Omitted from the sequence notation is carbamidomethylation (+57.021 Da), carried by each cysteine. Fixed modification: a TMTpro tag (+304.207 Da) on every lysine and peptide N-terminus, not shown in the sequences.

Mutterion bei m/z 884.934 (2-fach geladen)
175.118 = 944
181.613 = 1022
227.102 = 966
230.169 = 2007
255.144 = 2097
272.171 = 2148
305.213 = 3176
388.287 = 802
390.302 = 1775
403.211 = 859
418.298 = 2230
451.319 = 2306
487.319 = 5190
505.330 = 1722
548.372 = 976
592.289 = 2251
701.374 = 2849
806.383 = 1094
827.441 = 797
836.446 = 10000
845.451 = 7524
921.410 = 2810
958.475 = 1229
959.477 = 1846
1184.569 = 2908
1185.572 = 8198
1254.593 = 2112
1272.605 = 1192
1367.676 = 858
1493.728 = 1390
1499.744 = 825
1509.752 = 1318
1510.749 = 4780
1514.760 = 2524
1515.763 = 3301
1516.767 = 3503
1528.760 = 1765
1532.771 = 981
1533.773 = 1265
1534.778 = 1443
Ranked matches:
  LS(ph)PEQEGQLMPR	secure, 99%
Mods: phosphorylation on S2; Explained intensity: 26%; Bond coverage: 7 of 11; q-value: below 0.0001; Protein: Integrator complex subunit 1 (INTS1, Q8N201)
Ion assignments:
175.118 = 944 "y1"
181.613 = 1022 "none"
227.102 = 966 "none"
230.169 = 2007 "none"
255.144 = 2097 "y2-NH3"
272.171 = 2148 "y2"
305.213 = 3176 "tag ion"
388.287 = 802 "none"
390.302 = 1775 "a1"
403.211 = 859 "y3"
418.298 = 2230 "b1"
451.319 = 2306 "none"
487.319 = 5190 "b2-H3PO4"
505.330 = 1722 "none"
548.372 = 976 "none"
592.289 = 2251 "none"
701.374 = 2849 "y6"
806.383 = 1094 "none"
827.441 = 797 "none"
836.446 = 10000 "none"
845.451 = 7524 "none"
921.410 = 2810 "none"
958.475 = 1229 "y8"
959.477 = 1846 "none"
1184.569 = 2908 "y10"
1185.572 = 8198 "none"
1254.593 = 2112 "none"
1272.605 = 1192 "none"
1367.676 = 858 "none"
1493.728 = 1390 "none"
1499.744 = 825 "none"
1509.752 = 1318 "none"
1510.749 = 4780 "none"
1514.760 = 2524 "none"
1515.763 = 3301 "none"
1516.767 = 3503 "none"
1528.760 = 1765 "none"
1532.771 = 981 "none"
1533.773 = 1265 "none"
1534.778 = 1443 "none"

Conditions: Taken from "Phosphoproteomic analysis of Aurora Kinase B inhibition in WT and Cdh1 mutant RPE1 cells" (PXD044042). The sample derives from Homo sapiens. The protein sample was treated with trypsin for digestion. Measured on Orbitrap Eclipse (HCD).